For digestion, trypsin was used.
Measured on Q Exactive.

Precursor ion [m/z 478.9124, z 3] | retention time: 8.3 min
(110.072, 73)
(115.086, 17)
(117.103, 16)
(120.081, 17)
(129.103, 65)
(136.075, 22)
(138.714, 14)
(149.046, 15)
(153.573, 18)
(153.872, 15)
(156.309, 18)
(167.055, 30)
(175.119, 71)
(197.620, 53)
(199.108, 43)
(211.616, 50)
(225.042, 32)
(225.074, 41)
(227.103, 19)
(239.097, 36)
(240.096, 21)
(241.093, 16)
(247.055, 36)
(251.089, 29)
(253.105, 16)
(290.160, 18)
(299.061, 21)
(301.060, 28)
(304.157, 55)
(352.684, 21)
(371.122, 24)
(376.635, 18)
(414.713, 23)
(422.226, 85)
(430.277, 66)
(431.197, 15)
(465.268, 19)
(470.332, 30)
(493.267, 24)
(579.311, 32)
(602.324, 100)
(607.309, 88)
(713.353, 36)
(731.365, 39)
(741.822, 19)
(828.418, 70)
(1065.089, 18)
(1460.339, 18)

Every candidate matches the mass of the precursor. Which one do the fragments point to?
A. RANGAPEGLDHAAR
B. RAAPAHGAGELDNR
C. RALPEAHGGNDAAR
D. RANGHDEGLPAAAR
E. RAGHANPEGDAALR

Which one? E, RAGHANPEGDAALR.

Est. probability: 99%
Annotation: 110.072 [imm H], 175.119 [y1], 199.108 [int PE-CO], 211.616 [b4++], 227.103 [int PE], 304.157 [b6++], 352.684 [b7++], 414.713 [y8++], 422.226 [b4], 430.277 [y4], 465.268 [a5], 493.267 [b5], 579.311 [a6], 602.324 [y6], 607.309 [b6], 713.353 [y7-H2O], 731.365 [y7], 828.418 [y8]